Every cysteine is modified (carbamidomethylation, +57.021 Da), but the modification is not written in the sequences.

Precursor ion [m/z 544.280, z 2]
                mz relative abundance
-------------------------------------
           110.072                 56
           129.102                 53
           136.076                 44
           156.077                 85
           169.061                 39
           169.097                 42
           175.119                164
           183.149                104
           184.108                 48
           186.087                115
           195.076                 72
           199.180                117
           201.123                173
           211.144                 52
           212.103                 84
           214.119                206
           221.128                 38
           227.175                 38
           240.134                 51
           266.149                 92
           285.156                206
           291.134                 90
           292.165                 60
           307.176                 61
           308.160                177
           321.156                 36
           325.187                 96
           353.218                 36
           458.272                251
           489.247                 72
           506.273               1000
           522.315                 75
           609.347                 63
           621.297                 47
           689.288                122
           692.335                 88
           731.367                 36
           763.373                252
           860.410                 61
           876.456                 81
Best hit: NPLAADPAYR, probability 0.99
Formula: C48H74N14O15
Calculated mass: 1086.5458 Da
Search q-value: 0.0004
Source protein: Dynein axonemal assembly factor 1 homolog (LOC118272041, A0A9R0EM61)
Protein's organism: Spodoptera frugiperda
Explained peaks:
136.076	Y immonium
169.097	internal-PA
175.119	y1
183.149	internal-PL-CO
184.108	a2
195.076	b2-NH3
211.144	internal-PL
212.103	b2
307.176	b3-H2O
308.160	b3-NH3
321.156	y2-NH3
325.187	b3
353.218	internal-PLAA
489.247	y4-NH3
506.273	y4
621.297	y5
692.335	y6
763.373	y7
876.456	y8

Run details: The study's record names Spodoptera frugiperda and Trichoplusia ni. The sample: strain: Sf21; material: cells; extract: tryptic peptides, high pH reversed-phase prefractionated; method: MaxQuant Andromeda peak list, HCD FTMS. For digestion, trypsin was used. The software merged each recognised isotope cluster into one peak at charge 1.